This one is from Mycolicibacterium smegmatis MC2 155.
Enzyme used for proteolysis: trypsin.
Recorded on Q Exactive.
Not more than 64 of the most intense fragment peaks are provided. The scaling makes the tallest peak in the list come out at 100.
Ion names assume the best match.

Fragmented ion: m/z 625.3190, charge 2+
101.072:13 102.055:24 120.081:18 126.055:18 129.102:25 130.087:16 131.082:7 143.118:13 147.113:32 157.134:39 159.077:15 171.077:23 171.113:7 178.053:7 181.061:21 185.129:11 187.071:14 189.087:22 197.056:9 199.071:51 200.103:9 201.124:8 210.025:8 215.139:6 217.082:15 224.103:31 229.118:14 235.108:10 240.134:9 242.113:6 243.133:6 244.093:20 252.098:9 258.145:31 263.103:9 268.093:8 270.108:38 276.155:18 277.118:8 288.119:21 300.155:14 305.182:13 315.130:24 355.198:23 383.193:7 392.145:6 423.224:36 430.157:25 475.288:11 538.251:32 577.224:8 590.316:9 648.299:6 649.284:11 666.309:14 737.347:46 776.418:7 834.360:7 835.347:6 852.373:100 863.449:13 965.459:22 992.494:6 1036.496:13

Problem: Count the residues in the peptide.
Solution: Peptide length = 13 residues.

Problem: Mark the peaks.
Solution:
- y1 +K, 147.113
- y3 +SA, 305.182
- y5 +GL, 475.288
- y6 +D, 590.316
- y8 +SV, 776.418
- y9 +S, 863.449
- y10 +E, 992.494
- b3 +SGL, 258.145
- y1-H2O, 129.102
- y1-NH3, 130.087
- y2-NH3, 201.124
- y9-H2O²⁺, 423.224
- b3-H2O, 240.134
- imm. E, 102.055

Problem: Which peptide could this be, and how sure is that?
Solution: SGLESSVDGLSAK, 0.99

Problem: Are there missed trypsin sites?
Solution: None were missed.